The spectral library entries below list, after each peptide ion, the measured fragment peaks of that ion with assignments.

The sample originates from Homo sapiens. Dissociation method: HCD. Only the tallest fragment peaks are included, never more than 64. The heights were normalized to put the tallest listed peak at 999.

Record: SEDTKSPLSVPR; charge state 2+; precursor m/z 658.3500
102.056 39 imm. E
110.072 100
129.102 999
130.086 69
136.076 43
147.113 78
171.077 57
171.150 58
175.120 65 y1
180.114 26
189.087 159 a2
199.145 23
212.141 20 int(TK-H2O)
216.099 20
217.082 274 b2
230.150 159 int(TK)
244.093 19
255.146 67 y2-NH3
272.172 137 y2
275.208 44
317.183 19 int(TKS)
324.132 24
327.167 25
332.108 184 b3
371.242 41 y3
405.164 24 a4
415.149 48 b4-H2O
433.156 158 b4
442.273 55 y8++
458.275 89 y4
470.208 54
483.790 24 y9-H2O++
492.795 86 y9++
543.242 25 b5-H2O
550.309 116 y10++
561.251 58 b5
571.350 40 y5
583.232 23
587.353 59
589.220 19
607.266 23
612.265 44
619.982 23
630.270 19 b6-H2O
648.284 163 b6
649.350 110
668.408 809 y6
697.273 25
737.430 72 y7-H2O
747.381 55
754.330 26
755.441 820 y7
780.311 46
786.384 19
798.321 60
840.445 24
864.924 52
865.421 86
876.420 45
883.536 243 y8
898.388 127
984.586 100 y9
1099.604 132 y10
1119.504 98
P(correct): 0.99

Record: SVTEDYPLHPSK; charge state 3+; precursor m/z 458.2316
185.092 105 int(PS)
187.107 356 b2
199.073 17
199.107 16
200.139 37
203.085 28
203.102 554 int(TE-CO)
213.086 36 int(TE-H2O)
227.066 24 int(ED-H2O)
231.097 375 int(TE)
234.144 103 y2
235.118 101 int(HP)
245.076 74 int(ED)
251.103 188 int(DY-CO)
279.099 23 int(DY)
283.142 23
288.155 36 b3
313.187 35 y3-H2O
328.113 93 int(TED-H2O)
331.197 671 y3
339.700 198 y6++
346.084 28
346.124 524 int(TED)
348.202 267 int(PLH)
371.135 16
376.145 19
421.231 92 y7++
450.244 151 y4-H2O
452.223 25 precursor-H2O+++
452.558 31 precursor-NH3+++
468.256 195 y4
478.745 60 y8++
481.192 80
487.175 22
488.255 23
489.254 32
491.174 21
509.188 26 int(TEDY)
511.264 77 int(YPLH)
514.214 26 b5-H2O
534.261 83 y9-H2O++
538.794 51
543.264 30 y9++
550.292 30
561.466 20
581.340 94 y5
584.776 21
593.788 148 y10++
598.295 82
606.230 24
618.319 32
626.292 137
660.377 69 y6-H2O
677.275 25 b6-H2O
678.392 999 y6
689.357 157
696.415 22
737.322 22
828.389 80
841.454 360 y7
856.383 75
939.460 20 y8-NH3
956.482 525 y8
1085.517 34 y9
P(correct): 0.99